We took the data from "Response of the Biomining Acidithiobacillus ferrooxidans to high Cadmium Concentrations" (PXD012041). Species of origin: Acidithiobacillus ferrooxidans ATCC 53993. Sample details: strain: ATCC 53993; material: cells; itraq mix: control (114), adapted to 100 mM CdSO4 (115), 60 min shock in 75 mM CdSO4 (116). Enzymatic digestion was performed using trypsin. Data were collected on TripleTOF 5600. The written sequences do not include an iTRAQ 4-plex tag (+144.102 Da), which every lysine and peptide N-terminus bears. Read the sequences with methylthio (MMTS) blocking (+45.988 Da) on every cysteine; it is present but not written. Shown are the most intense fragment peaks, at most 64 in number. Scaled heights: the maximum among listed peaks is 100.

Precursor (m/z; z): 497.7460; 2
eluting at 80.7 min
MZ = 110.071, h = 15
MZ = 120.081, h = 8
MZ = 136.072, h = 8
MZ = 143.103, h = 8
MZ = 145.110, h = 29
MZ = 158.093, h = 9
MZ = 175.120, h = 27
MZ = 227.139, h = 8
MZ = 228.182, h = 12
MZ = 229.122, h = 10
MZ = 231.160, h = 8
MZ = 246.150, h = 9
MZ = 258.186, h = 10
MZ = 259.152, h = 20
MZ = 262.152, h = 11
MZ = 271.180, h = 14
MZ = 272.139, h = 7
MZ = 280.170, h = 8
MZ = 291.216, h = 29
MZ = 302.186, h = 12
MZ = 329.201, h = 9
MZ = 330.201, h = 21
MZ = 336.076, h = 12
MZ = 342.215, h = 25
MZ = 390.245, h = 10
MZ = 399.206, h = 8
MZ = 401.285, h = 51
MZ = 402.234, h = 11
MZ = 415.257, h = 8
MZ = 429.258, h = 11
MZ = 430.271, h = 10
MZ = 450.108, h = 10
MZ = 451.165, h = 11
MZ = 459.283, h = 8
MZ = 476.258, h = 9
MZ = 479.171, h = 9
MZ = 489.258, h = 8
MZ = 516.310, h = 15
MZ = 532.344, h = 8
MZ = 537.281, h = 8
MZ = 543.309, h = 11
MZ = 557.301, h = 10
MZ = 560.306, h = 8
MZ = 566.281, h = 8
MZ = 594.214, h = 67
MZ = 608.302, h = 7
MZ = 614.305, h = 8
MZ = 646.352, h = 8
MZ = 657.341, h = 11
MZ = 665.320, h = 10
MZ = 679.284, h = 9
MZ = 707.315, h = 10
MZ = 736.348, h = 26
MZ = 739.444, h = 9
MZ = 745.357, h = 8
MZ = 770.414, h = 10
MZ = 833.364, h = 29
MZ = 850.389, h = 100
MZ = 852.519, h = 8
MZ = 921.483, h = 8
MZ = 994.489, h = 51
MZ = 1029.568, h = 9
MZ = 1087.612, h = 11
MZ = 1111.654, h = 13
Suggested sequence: NACDLLR
Conf.: very high
Elemental formula: C37[13C]3H71N12[15N]O12S2
Monoisotopic mass: 993.4858 Da
Error: -8.3 ppm
Intensity explained: 34%
Protein: Transaldolase (tal, A0A2W1K779)
Peak identities: 145.110 [tag ion], 158.093 [y1-NH3], 175.120 [y1], 231.160 [a1], 259.152 [b1], 271.180 [y2-NH3], 401.285 [y3], 516.310 [y4], 594.214 [b4], 665.320 [y5], 736.348 [y6], 994.489 [precursor]